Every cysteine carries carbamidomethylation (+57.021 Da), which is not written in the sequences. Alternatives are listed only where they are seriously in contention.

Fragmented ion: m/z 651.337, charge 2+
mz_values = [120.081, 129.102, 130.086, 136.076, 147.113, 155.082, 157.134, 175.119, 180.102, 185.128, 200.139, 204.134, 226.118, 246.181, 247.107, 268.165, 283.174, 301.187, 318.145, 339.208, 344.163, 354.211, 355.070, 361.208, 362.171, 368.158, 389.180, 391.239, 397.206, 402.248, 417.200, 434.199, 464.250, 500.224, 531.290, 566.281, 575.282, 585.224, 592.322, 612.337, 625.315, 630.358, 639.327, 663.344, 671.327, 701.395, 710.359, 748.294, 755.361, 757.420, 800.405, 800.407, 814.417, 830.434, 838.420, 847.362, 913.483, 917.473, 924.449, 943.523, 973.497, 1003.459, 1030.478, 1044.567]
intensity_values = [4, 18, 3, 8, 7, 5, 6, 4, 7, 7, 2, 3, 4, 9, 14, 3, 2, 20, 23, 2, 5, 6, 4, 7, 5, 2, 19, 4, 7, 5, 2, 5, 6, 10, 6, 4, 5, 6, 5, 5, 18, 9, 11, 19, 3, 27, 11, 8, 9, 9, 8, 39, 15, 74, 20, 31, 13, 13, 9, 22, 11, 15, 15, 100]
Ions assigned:
b(3): 318.145
b(8): 838.420
y(3): 301.187
b(4): 389.180
y(6): 663.344
y(1)-H2O: 129.102
b(2): 247.107
y(8): 913.483
b(6): 639.327
b(7): 710.359
internal HAQY: 500.224
y(7): 800.405
imm(Y): 136.076
y(1): 147.113
y(4): 464.250
y(5)-NH3: 575.282
imm(F): 120.081
y(1)-NH3: 130.086
y(2): 204.134
y(3)-H2O: 283.174
Proposed peptide: [+27.9949]-FAAAIHAQYPGK, probability 85%
Modified residues: formylation on the N-terminus; Monoisotopic mass: 1300.6564 Da; Bonds covered: 10 of 11; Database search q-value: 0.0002; Measured neutral mass: 1300.659 Da; Residues the ladder does not order: F1-A2

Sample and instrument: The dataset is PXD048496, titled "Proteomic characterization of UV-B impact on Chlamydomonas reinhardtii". Organism of origin: Chlamydomonas reinhardtii. Sample details: material: cells, membrane-enriched pellet; treatment: UV-B; time: 16 h; medium: High Salt Medium. The digest was prepared with trypsin. Recorded on Q Exactive HF.